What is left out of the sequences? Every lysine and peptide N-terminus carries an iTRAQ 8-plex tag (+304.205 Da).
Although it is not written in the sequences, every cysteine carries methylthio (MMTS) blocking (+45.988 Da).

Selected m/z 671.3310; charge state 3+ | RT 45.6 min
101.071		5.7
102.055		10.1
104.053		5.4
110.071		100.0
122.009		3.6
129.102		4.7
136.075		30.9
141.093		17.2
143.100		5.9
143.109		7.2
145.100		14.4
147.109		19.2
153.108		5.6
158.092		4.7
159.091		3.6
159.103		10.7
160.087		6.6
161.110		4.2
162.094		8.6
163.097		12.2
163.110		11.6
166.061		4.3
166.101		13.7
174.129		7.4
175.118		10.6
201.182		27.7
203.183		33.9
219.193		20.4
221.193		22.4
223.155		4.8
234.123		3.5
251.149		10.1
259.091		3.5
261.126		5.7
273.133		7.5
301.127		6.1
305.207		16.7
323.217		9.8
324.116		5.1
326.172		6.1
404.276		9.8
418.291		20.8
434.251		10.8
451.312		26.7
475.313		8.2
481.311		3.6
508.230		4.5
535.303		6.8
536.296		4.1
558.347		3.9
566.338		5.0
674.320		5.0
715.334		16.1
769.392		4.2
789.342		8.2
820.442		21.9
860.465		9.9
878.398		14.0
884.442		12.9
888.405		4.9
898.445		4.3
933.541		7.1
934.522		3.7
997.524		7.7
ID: LGM[Oxidation]FDLHYCDK
Est. probability: 99%
Also possible: none in contention
Modifications: oxidation on M3
Formula: C75[13C]14H138N20[15N]2O24S3
Error: -5.7 ppm
Intensity explained: 40%
Backbone bonds with an ion: 8 of 10
Protein's organism: Bos taurus
Order not fixed by the main ion series: M3-D5
Identified fragments:
104.053 imm(M)
110.071 imm(H)
136.075 imm(Y)
305.207 intact tag
418.291 b1
451.312 y1
475.313 b2
508.230 y5++
558.347 b3-CH4SO
566.338 y2
715.334 y3
820.442 b5-CH4SO
878.398 y4
884.442 b5
997.524 b6

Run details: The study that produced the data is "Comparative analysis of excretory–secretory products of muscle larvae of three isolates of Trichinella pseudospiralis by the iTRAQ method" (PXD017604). The sample material stems from Trichinella pseudospiralis. Sample conditions: material: excretory-secretory products of muscle larvae; time: muscle larva stage; isolates mixed: USA, Australia, Russia (2 channels each). Digestion: trypsin. The experiment used Q Exactive as its mass spectrometer.